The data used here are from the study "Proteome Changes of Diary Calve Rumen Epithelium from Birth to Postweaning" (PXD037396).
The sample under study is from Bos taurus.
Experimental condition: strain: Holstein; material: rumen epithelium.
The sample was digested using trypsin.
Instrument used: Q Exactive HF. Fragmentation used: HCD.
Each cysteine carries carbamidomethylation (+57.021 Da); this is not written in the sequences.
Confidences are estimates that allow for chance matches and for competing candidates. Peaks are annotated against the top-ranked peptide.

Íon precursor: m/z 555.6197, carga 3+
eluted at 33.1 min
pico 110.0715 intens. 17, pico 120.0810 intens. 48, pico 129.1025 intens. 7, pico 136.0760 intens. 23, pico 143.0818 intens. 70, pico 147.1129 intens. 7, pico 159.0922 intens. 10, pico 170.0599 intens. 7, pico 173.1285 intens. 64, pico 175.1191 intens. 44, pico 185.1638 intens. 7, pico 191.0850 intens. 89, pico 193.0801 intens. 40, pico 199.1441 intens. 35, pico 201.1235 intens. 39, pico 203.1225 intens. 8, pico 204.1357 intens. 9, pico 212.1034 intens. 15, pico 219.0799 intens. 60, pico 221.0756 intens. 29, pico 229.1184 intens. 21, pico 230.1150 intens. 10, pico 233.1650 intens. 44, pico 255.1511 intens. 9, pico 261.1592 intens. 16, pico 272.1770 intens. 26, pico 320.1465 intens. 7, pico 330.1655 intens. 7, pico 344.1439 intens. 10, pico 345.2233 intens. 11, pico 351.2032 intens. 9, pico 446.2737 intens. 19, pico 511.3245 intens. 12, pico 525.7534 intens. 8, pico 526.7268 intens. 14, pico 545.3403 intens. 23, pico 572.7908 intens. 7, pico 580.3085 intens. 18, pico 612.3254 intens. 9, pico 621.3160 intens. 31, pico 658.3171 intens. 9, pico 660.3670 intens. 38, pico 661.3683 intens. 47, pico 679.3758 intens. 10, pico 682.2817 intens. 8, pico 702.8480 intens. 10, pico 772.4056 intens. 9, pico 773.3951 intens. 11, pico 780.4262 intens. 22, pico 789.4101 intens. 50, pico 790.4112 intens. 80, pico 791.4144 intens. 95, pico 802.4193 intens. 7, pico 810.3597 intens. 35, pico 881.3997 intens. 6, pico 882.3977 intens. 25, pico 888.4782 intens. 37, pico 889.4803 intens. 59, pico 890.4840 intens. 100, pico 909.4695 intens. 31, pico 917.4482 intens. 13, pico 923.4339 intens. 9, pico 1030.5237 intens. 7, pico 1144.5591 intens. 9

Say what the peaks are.
- 147.11: y1 +K
- 204.14: y2 +G
- 351.20: y3 +F
- 802.42: y7
- 917.45: y8 +D
- 1030.52: y9 +I
- 1144.56: y10 +N
- 572.79: y10++
- 621.32: y11++ +P
- 702.85: y12++ +Y
- 261.16: b2 +FL
- 129.10: y1-H2O
- 233.17: a2
- 110.07: Imm-H
- 120.08: Imm-F
- 136.08: Imm-Y

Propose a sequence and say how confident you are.
FLYPNIDKDHAFGK
ID confidence: 99%
Could also be: n/a

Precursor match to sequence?
Computed m/z 555.6192, giving +0.9 ppm error.